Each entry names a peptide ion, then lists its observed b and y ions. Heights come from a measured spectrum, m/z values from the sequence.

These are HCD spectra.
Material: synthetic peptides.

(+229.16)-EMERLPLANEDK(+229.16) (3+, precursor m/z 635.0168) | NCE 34
359.213 22 b1
367.698 3 y4^2
376.276 100 y1
388.202 69 b4^2
444.744 12 b5^2
490.253 15 b2
491.303 35 y2
493.271 6 b6^2
508.285 18 y7^2
549.813 17 b7^2
564.827 6 y8^2
585.331 17 b8^2
619.296 18 b3
620.345 32 y3
642.353 19 b9^2
642.877 30 y9^2
706.874 17 b10^2
707.399 16 y10^2
734.388 37 y4
764.387 57 b11^2
772.919 22 y11^2
775.397 4 b4
805.425 34 y5
888.481 5 b5
918.509 8 y6
1015.562 21 y7
1098.618 2 b7
1128.646 4 y8

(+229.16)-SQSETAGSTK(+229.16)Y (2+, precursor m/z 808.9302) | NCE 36
317.202 49 b1
445.261 27 b2
532.293 21 b3
539.339 48 y2
640.387 21 y3
661.335 72 b4
718.393 56 b10^2
727.419 80 y4
762.383 55 b5
784.440 100 y5
833.420 52 b6
855.477 58 y6
890.442 38 b7
956.525 62 y7
977.474 51 b8
1078.521 43 b9
1085.568 26 y8
1172.600 44 y9

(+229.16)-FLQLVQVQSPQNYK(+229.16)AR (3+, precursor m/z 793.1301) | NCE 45
175.119 18 y1
246.156 4 y2
377.239 45 b1
490.323 43 b2
553.319 5 y7^2
596.835 2 y8^2
603.414 2 y3
618.381 100 b3
710.399 1 y10^2
731.465 57 b4
766.477 3 y4
830.534 24 b5
880.520 5 y5
958.592 13 b6
1008.579 3 y6
1057.661 2 b7
1105.632 15 y7
1192.664 10 y8
1320.722 6 y9
1419.791 5 y10
1547.849 3 y11
1646.918 1 y12

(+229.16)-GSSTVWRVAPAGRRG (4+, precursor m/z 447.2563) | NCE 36
223.135 7 y4^2
232.140 9 y2
258.654 5 y5^2
287.192 7 b1
307.180 24 y6^2
313.858 5 y9^3
342.699 25 y7^2
374.224 22 b2
375.884 7 y10^3
392.233 56 y8^2
445.263 5 y4
461.256 44 b3
471.600 9 y13^3
500.611 18 y14^3
502.280 31 b7^2
518.962 7 b13^3
551.814 22 b8^2
562.303 100 b4
587.333 55 b9^2
613.353 20 y6
661.372 31 b5
663.381 7 y12^2
706.897 7 y13^2
750.413 15 y14^2

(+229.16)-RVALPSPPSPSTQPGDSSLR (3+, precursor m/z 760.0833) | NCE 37
175.119 18 y1
278.692 5 b3^2
288.203 4 y2
335.234 15 b4^2
366.188 9 y7^2
375.235 3 y3
383.760 17 b5^2
386.271 7 b1
427.276 32 b6^2
462.267 63 y4
475.803 24 b7^2
524.329 21 b8^2
556.377 6 b3
567.845 28 b9^2
572.783 15 y11^2
634.315 11 y6
659.888 11 b11^2
669.461 40 b4
710.411 4 b12^2
713.352 57 y14^2
731.368 100 y7
774.441 15 b13^2
853.546 53 b6
859.427 12 y8
960.474 11 y9
1047.506 12 y10
1134.683 12 b9
1144.559 40 y11
1231.591 15 y12
1328.644 27 y13
1425.697 4 y14

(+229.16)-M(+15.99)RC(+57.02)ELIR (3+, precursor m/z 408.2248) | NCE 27
175.119 100 y1
201.147 2 y3^2
267.157 20 b2^2
288.203 34 y2
345.684 6 y5^2
347.172 4 b3^2
377.206 8 b1
401.287 59 y3
411.694 23 b4^2
423.734 21 y6^2
468.236 25 b5^2
524.778 17 b6^2
530.330 18 y4
690.360 11 y5

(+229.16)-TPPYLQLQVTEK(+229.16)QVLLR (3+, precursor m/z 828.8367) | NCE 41
175.119 73 y1
201.147 5 y3^2
288.203 10 y2
331.218 100 b1
401.287 14 y3
428.271 10 b2
493.340 4 y6^2
500.355 10 y4
525.323 2 b3
608.385 2 y8^2
628.414 10 y5
657.919 2 y9^2
688.387 81 b4
721.948 4 y10^2
778.490 4 y11^2
801.471 27 b5
899.062 2 y13^2
929.529 17 b6
980.593 1 y14^2
985.672 15 y6
1029.120 3 y15^2
1042.613 9 b7
1077.646 3 y16^2
1114.715 4 y7
1155.696 8 b16^2
1170.672 3 b8
1215.762 15 y8
1314.831 12 y9
1442.889 10 y10
1555.973 7 y11
1684.032 5 y12
1797.116 3 y13
1960.179 2 y14